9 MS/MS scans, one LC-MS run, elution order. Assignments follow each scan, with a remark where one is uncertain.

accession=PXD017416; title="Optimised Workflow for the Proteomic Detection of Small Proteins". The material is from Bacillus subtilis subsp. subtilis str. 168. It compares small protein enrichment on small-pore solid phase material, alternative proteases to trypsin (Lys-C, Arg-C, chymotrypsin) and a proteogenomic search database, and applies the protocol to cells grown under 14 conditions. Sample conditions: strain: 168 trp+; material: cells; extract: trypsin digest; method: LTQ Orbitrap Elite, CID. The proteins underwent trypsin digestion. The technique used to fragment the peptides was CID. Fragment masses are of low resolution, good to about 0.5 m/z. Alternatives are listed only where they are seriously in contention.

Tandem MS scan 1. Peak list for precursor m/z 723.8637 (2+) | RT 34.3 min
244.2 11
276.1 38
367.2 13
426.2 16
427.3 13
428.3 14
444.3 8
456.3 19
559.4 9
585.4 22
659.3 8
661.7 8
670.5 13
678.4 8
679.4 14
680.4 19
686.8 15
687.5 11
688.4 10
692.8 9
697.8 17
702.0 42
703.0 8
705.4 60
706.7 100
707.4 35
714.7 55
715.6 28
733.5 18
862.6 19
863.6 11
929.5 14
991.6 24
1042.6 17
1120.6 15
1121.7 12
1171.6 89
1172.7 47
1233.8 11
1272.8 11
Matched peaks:
276.1 → y2
367.2 → y6++
428.3 → a3
456.3 → b3
585.4 → b4
714.7 → precursor-H2O++
733.5 → y6
862.6 → y7
863.6 → y7 isotope
929.5 → b7
991.6 → y8
1042.6 → b8
1120.6 → y9
1121.7 → y9 isotope
1171.6 → b9
1172.7 → b9 isotope
1233.8 → y10
1272.8 → b10
Proposed peptide: [Carbamidomethyl]-RIEEETNLETR
Chance of being right: 80%

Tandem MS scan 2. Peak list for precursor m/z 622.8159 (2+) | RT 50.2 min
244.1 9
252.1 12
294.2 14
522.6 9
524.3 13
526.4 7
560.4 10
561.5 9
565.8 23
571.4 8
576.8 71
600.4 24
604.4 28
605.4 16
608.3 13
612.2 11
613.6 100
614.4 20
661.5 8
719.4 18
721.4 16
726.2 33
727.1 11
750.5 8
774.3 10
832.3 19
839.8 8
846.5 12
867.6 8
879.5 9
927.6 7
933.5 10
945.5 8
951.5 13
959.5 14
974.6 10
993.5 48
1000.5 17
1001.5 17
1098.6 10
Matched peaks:
252.1 → b2
294.2 → y2
524.3 → y4
565.8 → y9++
608.3 → b5
613.6 → precursor-H2O++
721.4 → b6
750.5 → y6
879.5 → y7
933.5 → b8-H2O
951.5 → b8
993.5 → y8
1098.6 → b9
Proposed peptide: [Carbamidomethyl]-GHNEIITEFK
Chance of being right: 75%
Other possibilities: GH[Carbamidomethyl]NEIITEFK (10%)

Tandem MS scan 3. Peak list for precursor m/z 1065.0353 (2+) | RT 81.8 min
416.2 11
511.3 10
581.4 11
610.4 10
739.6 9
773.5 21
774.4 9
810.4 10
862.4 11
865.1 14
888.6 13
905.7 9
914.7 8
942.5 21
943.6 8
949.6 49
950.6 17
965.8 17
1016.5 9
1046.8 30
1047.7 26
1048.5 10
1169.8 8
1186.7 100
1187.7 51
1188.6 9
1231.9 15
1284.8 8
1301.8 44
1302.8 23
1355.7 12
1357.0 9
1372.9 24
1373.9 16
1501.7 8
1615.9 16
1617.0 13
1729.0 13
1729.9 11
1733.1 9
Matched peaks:
511.3 → y4
610.4 → y5 or b6-NH3
739.6 → b7-NH3
773.5 → y6
774.4 → y6 isotope
810.4 → b8-NH3
865.1 → y15++
888.6 → y7
905.7 → y16-H2O++
914.7 → y16++
942.5 → b9
943.6 → b9 isotope
1016.5 → y8
1169.8 → y10-NH3
1186.7 → y10
1187.7 → y10 isotope
1284.8 → y11-NH3
1301.8 → y11
1302.8 → y11 isotope
1355.7 → b13 or y12-NH3
1372.9 → y12
1373.9 → y12 isotope
1615.9 → y14
1617.0 → y14 isotope
1729.0 → y15
1729.9 → y15 isotope
Proposed peptide: AQTVINEAN[Deamidated]GLKDYVNSYK as its M+1 isotope
Chance of being right: 80%

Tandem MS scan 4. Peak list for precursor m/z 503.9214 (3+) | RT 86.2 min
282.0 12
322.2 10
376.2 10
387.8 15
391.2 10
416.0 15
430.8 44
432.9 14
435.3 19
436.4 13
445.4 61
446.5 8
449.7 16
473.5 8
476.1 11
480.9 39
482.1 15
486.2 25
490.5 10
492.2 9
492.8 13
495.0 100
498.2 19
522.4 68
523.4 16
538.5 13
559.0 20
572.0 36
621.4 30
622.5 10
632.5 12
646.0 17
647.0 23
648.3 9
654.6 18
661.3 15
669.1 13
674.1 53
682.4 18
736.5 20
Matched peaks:
322.2 → y2
376.2 → b3-H2O
387.8 → b6++
432.9 → y7++
435.3 → y3
445.4 → b7++
490.5 → y8++
495.0 → b8++
498.2 → precursor-H2O+++
522.4 → y4
523.4 → y4 isotope
538.5 → b9++
559.0 → y9++
621.4 → y5
622.5 → y5 isotope
632.5 → y10++
736.5 → y6
Proposed peptide: [Delta:H(2)C(2)]-YGFHDKDVSIFR
Chance of being right: 65%

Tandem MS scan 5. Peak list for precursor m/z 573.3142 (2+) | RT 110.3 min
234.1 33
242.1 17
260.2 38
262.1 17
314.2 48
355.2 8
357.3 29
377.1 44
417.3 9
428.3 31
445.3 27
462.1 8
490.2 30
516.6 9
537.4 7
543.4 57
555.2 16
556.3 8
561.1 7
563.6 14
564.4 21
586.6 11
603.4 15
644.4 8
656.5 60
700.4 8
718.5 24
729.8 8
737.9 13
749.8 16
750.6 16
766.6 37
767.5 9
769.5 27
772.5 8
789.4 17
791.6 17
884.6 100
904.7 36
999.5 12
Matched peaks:
234.1 → a2
260.2 → y2
262.1 → b2
357.3 → y3
377.1 → b3
428.3 → y4
490.2 → b4
516.6 → y9++
543.4 → y5
564.4 → precursor-H2O++
603.4 → b5
656.5 → y6
700.4 → b6-H2O
718.5 → b6
769.5 → y7
789.4 → b7
884.6 → y8
999.5 → b9
Proposed peptide: [Carbamidomethyl]-GFDLLDAPIK
Chance of being right: 85%
Precursor mass error: +0.9 ppm
Bond coverage: 9 of 9
Stretches of unproven order: none

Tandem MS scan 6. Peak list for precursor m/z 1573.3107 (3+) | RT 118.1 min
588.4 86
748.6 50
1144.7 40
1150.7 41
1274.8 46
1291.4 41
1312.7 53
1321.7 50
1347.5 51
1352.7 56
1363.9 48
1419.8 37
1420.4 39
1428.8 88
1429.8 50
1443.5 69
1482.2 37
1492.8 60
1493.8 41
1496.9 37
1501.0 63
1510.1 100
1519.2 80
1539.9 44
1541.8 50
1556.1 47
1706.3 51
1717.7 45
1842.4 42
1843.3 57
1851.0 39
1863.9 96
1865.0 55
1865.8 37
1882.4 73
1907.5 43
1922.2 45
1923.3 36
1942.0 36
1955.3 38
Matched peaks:
588.4 → y5
748.6 → y6
1492.8 → b13
1493.8 → b13 isotope
1510.1 → b25++
1541.8 → y12
Proposed peptide: MGTIVC[Carbamidomethyl]QDC[Carbamidomethyl]NEAIHYFEDEKVTTLYGTC[Carbamidomethyl]C[Carbamidomethyl]GQC[Carbamidomethyl]QC[Carbamidomethyl]PVDEE as its M+1 isotope
Chance of being right: 30%
Other possibilities: MGTIVC[Carbamidomethyl]QDC[Carbamidomethyl]N[Deamidated]EAIHYFEDEKVTTLYGTC[Carbamidomethyl]C[Carbamidomethyl]GQC[Carbamidomethyl]QC[Carbamidomethyl]PVDEE (15%)

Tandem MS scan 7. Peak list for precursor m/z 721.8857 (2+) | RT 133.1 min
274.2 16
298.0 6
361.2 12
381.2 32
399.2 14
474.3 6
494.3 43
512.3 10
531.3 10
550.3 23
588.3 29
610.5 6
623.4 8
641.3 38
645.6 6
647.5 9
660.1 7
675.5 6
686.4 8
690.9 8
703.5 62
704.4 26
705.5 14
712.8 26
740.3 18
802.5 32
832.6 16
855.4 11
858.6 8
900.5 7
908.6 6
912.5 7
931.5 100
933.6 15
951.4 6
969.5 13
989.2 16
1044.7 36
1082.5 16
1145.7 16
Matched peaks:
361.2 → y2
381.2 → b4-H2O
399.2 → b4
474.3 → y3
494.3 → b5-H2O
512.3 → b5
531.3 → y4
588.3 → y5
623.4 → b6-H2O
641.3 → b6
686.4 → y6-NH3
703.5 → y6
704.4 → y6 isotope
712.8 → precursor-H2O++
740.3 → b7
802.5 → y7
855.4 → b8
912.5 → b9
931.5 → y8
951.4 → b10-H2O
969.5 → b10
1044.7 → y9
1082.5 → b11
1145.7 → y10
Proposed peptide: [Delta:H(2)C(2)]-TGLTIEVDGGIWR
Chance of being right: 90%
Precursor mass error: +0.2 ppm
Bond coverage: 9 of 12
Stretches of unproven order: T1-L3, W12-R13

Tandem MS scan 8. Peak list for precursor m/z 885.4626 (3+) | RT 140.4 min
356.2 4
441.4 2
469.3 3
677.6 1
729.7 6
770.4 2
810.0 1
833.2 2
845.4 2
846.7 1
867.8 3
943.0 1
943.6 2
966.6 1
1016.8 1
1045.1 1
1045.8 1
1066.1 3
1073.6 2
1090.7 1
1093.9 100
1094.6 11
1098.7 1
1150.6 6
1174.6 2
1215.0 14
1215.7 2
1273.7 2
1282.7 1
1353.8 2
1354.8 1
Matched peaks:
356.2 → b3
469.3 → b4
729.7 → y19+++
770.4 → b7
1093.9 → y19++
1215.0 → y21++
Proposed peptide: LIEIPGFSC[Carbamidomethyl]VK[Carbamidomethyl]PEGAFYLFPNAK
Chance of being right: 35%

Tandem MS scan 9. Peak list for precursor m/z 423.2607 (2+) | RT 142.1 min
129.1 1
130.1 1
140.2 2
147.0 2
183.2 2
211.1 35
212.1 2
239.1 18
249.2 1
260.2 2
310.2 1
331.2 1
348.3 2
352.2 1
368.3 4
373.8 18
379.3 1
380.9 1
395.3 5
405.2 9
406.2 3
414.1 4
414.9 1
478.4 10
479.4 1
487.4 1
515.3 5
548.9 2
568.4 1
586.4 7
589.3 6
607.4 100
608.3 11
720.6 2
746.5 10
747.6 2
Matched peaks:
147.0 → y1
211.1 → a2
239.1 → b2
331.2 → y3
368.3 → b3
478.4 → y4
479.4 → y4 isotope
515.3 → b4
586.4 → b5
589.3 → y5-H2O
607.4 → y5
608.3 → y5 isotope
720.6 → y6
Proposed peptide: [Delta:H(2)C(2)]-VLEFALK
Chance of being right: 40%